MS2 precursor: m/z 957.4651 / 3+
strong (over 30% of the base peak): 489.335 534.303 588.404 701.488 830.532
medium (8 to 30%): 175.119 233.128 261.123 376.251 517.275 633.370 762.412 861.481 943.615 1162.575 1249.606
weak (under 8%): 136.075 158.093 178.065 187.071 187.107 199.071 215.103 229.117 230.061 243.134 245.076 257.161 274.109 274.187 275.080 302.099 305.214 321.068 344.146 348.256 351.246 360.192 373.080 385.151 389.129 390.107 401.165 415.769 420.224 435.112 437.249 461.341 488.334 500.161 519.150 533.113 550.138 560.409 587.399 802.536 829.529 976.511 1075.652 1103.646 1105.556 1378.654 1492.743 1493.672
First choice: (tmtpro)-ALVLELC(cam)C(cam)NDESGEDVEVPYVR [very high, 99%]
Molecular formula: C116[13C]7H197N29[15N]2O43S2
Calculated mass: 2869.3799 Da
Precursor mass error: -2.2 ppm
Share of listed intensity explained: 93%
Cleavages seen: 20 of 21
Measured neutral mass: 2869.373 Da
Peak assignments:
y1	175.119
y2	274.187
y3	437.249
y4	534.303
y5	633.370
y6	762.412
y7	861.481
y8	976.511
y9	1105.556
y10	1162.575
y11	1249.606
y12	1378.654
y13	1493.672
b1	376.251
b2	489.335
b3	588.404
b4	701.488
b5	830.532
b6	943.615
b7	1103.646
b10	1492.743
y1-NH3	158.093
y2-NH3	257.161
y3-NH3	420.224
y4-NH3	517.275
a1	348.256
a2	461.341
a3	560.409
a5	802.536
a7	1075.652
int. GE	187.071
int. DV-CO	187.107
int. DV	215.103
int. VE	229.117
int. PY-CO	233.128
int. LE	243.134
int. DE	245.076
int. PY	261.123
int. C(cam)N	275.080
int. GED	302.099
int. C(cam)C(cam)	321.068
int. EDV	344.146
int. VPY	360.192
int. DESG	389.129
int. C(cam)ND	390.107
int. GEDV	401.165
int. C(cam)C(cam)N	435.112
int. C(cam)NDE	519.150
int. C(cam)C(cam)ND	550.138
imm(Y)	136.075
cleaved tag	305.214

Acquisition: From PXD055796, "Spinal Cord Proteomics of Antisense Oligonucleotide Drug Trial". The sample was taken from Homo sapiens. Experimental condition: run type: fraction series; material: spinal cord tissue; extract: high-pH reversed-phase peptide fraction; fraction: 60. The digestion used trypsin. MS2 spectra: HCD, acquired on Orbitrap Astral.